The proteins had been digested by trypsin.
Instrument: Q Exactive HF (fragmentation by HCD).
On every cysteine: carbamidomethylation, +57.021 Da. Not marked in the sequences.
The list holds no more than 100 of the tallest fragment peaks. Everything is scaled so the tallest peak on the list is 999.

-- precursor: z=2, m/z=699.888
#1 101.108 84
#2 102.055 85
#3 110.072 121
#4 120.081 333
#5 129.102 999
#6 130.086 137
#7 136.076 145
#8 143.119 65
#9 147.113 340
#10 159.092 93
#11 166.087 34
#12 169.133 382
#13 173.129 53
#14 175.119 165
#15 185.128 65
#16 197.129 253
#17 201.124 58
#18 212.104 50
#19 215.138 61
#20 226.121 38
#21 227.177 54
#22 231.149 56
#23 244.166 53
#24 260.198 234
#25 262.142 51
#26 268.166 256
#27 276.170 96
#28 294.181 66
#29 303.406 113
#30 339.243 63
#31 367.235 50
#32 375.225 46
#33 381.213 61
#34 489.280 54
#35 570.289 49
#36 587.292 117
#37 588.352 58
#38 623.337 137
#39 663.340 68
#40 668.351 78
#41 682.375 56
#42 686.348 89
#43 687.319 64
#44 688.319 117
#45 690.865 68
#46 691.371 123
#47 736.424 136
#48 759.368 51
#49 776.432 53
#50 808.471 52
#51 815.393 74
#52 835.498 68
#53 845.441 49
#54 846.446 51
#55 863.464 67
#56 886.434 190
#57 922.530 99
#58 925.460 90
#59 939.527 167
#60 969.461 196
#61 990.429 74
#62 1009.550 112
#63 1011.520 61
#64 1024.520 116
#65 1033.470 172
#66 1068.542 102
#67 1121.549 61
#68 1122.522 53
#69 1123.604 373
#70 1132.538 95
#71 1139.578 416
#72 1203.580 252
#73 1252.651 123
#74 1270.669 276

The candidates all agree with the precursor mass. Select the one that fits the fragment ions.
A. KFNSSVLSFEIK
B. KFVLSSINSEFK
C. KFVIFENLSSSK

Answer: A

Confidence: secure
Fragment matches:
y1-H2O+ 129.102
b10+ 1139.578
y10+ 1123.604
y1+ 147.113
imm(F) 120.081
y11+ 1270.669
y2+ 260.198
y1-NH3+ 130.086
y5+ 623.337
y6+ 736.424
precursor-NH3++ 691.371
b11+ 1252.651
y9+ 1009.550
y8+ 922.530
b2+ 276.170
imm(E) 102.055
a1+ 101.108
b6+ 663.340
y7+ 835.498
b8+ 863.464
b10-H2O+ 1121.549
b7+ 776.432
b8-NH3+ 846.446
b8-H2O+ 845.441
b10++ 570.289